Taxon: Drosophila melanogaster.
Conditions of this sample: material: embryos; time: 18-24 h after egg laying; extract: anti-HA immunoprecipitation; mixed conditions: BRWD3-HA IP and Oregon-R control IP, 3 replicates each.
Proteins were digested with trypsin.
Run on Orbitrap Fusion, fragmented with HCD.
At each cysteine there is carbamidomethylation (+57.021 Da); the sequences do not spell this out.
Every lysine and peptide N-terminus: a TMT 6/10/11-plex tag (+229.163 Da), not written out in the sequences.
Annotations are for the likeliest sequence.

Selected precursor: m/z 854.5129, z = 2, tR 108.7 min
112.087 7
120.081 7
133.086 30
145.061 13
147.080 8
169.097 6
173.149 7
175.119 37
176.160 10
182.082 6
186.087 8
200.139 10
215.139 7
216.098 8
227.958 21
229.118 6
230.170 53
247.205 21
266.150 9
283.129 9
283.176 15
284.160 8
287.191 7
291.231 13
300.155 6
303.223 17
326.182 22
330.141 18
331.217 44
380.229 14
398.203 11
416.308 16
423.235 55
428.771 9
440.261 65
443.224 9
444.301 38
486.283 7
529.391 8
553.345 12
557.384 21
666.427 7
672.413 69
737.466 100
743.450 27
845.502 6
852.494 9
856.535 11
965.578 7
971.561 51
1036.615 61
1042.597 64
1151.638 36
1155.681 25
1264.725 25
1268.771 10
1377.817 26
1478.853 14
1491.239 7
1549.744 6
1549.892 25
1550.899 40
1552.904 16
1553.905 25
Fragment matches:
112.087 → imm R-NH3
169.097 → int PA
175.119 → y1
229.118 → int ID
230.170 → intact tag
266.150 → int PPA
300.155 → int IDA
303.223 → a1
326.182 → y3-NH3
331.217 → b1
416.308 → a2
423.235 → y4-NH3
440.261 → y4
444.301 → b2
529.391 → a3
553.345 → y5
557.384 → b3
666.427 → y6
672.413 → b4
737.466 → y7
743.450 → b5
845.502 → precursor-H2O^2
852.494 → y8
856.535 → b6
965.578 → y9
971.561 → b7
1036.615 → y10
1042.597 → b8
1151.638 → y11
1155.681 → b9
1264.725 → y12
1268.771 → b10
1377.817 → y13
Best candidate: TLIDALDAILPPAR
Confidence: almost certain, 99%
Mods: only the fixed ones | Chemical formula: C75[13C]4H135N18[15N]O22 | Monoisotopic mass: 1707.0134 Da | Error: -1.2 ppm | Explained intensity: 70% | Bonds covered: 11 of 13 | Protein: Elongation factor 1-alpha 1 (eEF1alpha1, P08736) | Location: 227-240 | Stretches of unproven order: P11-A13